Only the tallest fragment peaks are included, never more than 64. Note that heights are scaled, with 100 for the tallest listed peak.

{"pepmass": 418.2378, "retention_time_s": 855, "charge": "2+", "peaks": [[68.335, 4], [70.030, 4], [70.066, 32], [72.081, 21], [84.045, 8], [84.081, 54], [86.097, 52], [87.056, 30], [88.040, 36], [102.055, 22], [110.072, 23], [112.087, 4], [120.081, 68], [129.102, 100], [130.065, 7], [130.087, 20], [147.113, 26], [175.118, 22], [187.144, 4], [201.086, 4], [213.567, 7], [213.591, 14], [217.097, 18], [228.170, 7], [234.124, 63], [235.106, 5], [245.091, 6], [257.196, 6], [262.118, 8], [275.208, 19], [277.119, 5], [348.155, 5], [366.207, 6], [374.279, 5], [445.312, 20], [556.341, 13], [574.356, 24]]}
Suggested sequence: NFEAVKK, almost certain
Modified residues: none; Precursor error: +1.3 ppm; Intensity explained: 69%; Bond coverage: 5 of 6; Organism: Dreissena polymorpha; Precursor neutral mass: 834.461 Da
Peak assignments:
72.081  immonium V
84.045  immonium E-H2O
84.081  immonium K-NH3
87.056  a1
102.055  immonium E
120.081  immonium F
129.102  y1-H2O
130.087  y1-NH3
147.113  y1
201.086  internal EA
228.170  internal VK
234.124  a2
245.091  b2-NH3
257.196  y2-H2O
262.118  b2
275.208  y2
277.119  internal FE
348.155  internal FEA
374.279  y3
445.312  y4
556.341  y5-H2O
574.356  y5

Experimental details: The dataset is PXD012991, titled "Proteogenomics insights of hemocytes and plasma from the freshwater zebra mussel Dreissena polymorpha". The sample originates from Dreissena polymorpha. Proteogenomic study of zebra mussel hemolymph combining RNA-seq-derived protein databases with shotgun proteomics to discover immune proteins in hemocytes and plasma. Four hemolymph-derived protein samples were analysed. Digestion was done with trypsin. Note that the instrument was Q Exactive.